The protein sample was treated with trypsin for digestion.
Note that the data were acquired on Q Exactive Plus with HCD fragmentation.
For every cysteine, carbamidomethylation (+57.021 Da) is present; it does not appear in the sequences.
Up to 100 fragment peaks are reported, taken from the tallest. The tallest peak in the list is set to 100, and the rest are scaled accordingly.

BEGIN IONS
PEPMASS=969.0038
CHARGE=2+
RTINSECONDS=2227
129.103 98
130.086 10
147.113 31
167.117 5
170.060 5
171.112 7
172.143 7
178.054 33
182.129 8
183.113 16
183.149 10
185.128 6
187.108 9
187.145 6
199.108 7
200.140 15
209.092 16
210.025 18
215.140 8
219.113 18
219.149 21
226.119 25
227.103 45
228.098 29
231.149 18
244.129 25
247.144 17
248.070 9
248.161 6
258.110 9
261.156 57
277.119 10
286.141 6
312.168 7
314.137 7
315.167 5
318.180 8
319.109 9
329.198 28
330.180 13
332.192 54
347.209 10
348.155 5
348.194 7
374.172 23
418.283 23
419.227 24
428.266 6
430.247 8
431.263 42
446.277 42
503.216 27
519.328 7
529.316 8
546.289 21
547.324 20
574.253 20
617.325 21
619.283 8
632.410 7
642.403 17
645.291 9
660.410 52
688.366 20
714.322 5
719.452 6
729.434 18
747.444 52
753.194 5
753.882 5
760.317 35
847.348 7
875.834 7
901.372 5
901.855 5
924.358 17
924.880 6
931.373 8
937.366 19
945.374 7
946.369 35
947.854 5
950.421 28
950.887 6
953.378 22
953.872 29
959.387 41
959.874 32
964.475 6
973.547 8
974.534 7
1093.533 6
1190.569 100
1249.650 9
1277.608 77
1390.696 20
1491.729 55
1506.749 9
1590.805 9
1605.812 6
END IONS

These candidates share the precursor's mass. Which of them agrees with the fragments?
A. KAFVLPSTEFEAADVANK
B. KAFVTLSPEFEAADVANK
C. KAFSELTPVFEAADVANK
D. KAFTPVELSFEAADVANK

KAFVTLSPEFEAADVANK, labeled B.

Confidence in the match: 0.99
Peaks accounted for:
mz,ion
129.10,y1-H2O
130.09,y1-NH3
147.11,y1
171.11,internal-VA
172.14,a2
182.13,b2-H2O
183.11,b2-NH3
187.15,internal-TL-CO
199.11,internal-PE-CO
200.14,b2
209.09,internal-PE-H2O
215.14,internal-TL
219.11,internal-AF
219.15,internal-FV-CO
227.10,internal-PE
244.13,y2-NH3
247.14,internal-FV
258.11,internal-AAD
261.16,y2
277.12,internal-EF
286.14,internal-ADV
314.14,internal-SPE
315.17,y3-NH3
318.18,internal-AFV
329.20,b3-H2O
330.18,b3-NH3
332.19,y3
347.21,b3
348.16,internal-FEA
348.19,internal-FVT
374.17,internal-PEF
418.28,a4
419.23,internal-AFVT
428.27,b4-H2O
431.26,y4
446.28,b4
503.22,internal-PEFE
519.33,a5
529.32,b5-H2O
546.29,y5
547.32,b5
574.25,internal-PEFEA
617.33,y6
642.40,b6-H2O
645.29,internal-PEFEAA
660.41,b6
688.37,y7
729.43,b7-H2O
747.44,b7
753.88,b14++
964.48,y9
973.55,b9
1190.57,y11
1249.65,b11
1277.61,y12
1390.70,y13
1491.73,y14
1506.75,b14
1590.81,y15
1605.81,b15